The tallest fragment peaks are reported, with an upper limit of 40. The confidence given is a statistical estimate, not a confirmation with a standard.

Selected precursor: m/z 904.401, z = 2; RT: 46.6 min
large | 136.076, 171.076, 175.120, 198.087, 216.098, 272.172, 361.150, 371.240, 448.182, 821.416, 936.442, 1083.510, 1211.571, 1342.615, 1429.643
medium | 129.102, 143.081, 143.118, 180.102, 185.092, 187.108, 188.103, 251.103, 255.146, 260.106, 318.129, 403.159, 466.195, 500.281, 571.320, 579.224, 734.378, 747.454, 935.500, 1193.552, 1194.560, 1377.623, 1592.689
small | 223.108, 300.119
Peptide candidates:
* [+57.0215]-ASYSMQFDSYAEVPR	75%
Identified fragments:
175.120: y1
272.172: y2
371.240: y3
500.281: y4
571.320: y5
734.378: y6
821.416: y7
936.442: y8
1083.510: y9
1211.571: y10
1342.615: y11
1429.643: y12
216.098: b2
466.195: b4
255.146: y2-17
1193.552: y10-18
198.087: b2-18
361.150: b3-18
448.182: b4-18
579.224: b5-18
188.103: a2
223.108: int SY-28
251.103: int SY
260.106: int MQ
136.076: imm. Y

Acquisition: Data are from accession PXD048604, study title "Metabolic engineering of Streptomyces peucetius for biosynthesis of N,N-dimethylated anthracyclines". The sample originates from Streptomyces peucetius subsp. caesius. Digestion enzyme: trypsin. Fragmentation by HCD; spectra measured on Q Exactive HF.